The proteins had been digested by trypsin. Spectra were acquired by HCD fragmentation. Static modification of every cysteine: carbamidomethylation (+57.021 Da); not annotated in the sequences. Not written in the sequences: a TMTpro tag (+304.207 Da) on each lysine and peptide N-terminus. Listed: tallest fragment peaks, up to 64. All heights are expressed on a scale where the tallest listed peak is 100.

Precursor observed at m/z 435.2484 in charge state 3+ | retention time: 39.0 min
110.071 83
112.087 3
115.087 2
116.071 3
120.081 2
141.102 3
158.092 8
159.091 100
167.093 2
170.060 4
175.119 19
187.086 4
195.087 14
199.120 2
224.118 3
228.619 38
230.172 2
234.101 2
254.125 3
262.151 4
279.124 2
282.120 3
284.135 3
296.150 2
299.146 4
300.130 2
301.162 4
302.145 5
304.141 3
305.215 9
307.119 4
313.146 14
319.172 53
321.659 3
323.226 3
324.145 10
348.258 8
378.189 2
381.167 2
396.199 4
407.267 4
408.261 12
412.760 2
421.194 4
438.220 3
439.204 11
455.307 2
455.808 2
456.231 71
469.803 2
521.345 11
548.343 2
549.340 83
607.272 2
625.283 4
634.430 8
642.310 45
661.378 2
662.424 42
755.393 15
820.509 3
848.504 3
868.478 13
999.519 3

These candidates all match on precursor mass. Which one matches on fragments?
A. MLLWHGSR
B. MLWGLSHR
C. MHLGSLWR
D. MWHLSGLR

A, peptide MLLWHGSR.

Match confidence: 99%
Fragment ions:
m/z 175.119: y1
m/z 262.151: y2
m/z 319.172: y3
m/z 456.231: y4
m/z 228.619: y4++
m/z 642.310: y5
m/z 321.659: y5++
m/z 755.393: y6
m/z 868.478: y7
m/z 549.340: b2
m/z 662.424: b3
m/z 848.504: b4
m/z 158.092: y1-NH3
m/z 301.162: y3-H2O
m/z 302.145: y3-NH3
m/z 438.220: y4-H2O
m/z 439.204: y4-NH3
m/z 625.283: y5-NH3
m/z 313.146: y5-NH3++
m/z 408.261: a1
m/z 521.345: a2
m/z 634.430: a3
m/z 820.509: a4
m/z 167.093: internal-HG-CO
m/z 195.087: internal-HG
m/z 282.120: internal-HGS
m/z 296.150: internal-WH-CO
m/z 324.145: internal-WH
m/z 381.167: internal-WHG
m/z 110.071: immonium H
m/z 112.087: immonium R-NH3
m/z 159.091: immonium W
m/z 305.215: tag ion